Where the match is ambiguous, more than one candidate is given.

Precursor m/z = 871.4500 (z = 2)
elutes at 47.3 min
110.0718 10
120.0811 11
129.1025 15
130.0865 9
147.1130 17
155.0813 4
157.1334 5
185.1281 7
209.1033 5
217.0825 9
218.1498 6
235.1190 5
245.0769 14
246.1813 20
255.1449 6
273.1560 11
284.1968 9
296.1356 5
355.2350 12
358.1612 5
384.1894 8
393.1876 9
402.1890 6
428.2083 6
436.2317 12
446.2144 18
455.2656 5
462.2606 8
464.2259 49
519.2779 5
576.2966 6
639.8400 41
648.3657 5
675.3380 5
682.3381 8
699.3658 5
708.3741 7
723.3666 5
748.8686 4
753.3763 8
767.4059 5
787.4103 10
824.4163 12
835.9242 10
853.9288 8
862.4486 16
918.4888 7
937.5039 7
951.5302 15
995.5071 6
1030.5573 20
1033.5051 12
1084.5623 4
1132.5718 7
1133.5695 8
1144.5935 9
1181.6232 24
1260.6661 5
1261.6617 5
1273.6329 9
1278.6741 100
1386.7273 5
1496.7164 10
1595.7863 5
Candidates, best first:
#1 APGTHPPFITFNSEVK: 99%
Modifications: none | Chemical formula: C81H120N20O23 | Intensity explained: 68% | Cleavages seen: 13 of 15 | From protein: Chloride intracellular channel protein 4 (CLIC4, Q9Y696) | Protein's organism: Homo sapiens | Neutral mass: 1740.885 Da | Residues whose order the peaks leave open: G3-T4, S13-E14
Peak labels: 110.0718 imm. H; 120.0811 imm. F; 129.1025 y1-H2O; 130.0865 y1-NH3; 147.1130 y1; 155.0813 int PG; 217.0825 int SE; 235.1190 int HP; 246.1813 y2; 296.1356 int GTH; 393.1876 int PGTH; 436.2317 a5; 446.2144 b5-H2O; 455.2656 int PPFI; 462.2606 y4; 464.2259 b5; 576.2966 y5; 639.8400 y11²⁺; 675.3380 b13-H2O²⁺; 699.3658 y12-H2O²⁺; 708.3741 y12²⁺; 723.3666 y6; 748.8686 b14²⁺; 787.4103 y14²⁺; 824.4163 y7; 835.9242 y15²⁺; 862.4486 p-H2O²⁺; 918.4888 b9; 937.5039 y8; 1084.5623 y9; 1181.6232 y10; 1260.6661 y11-H2O; 1261.6617 y11-NH3; 1278.6741 y11; 1496.7164 b14; 1595.7863 b15

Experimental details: The biological material was derived from Homo sapiens. Fragmentation mode: HCD.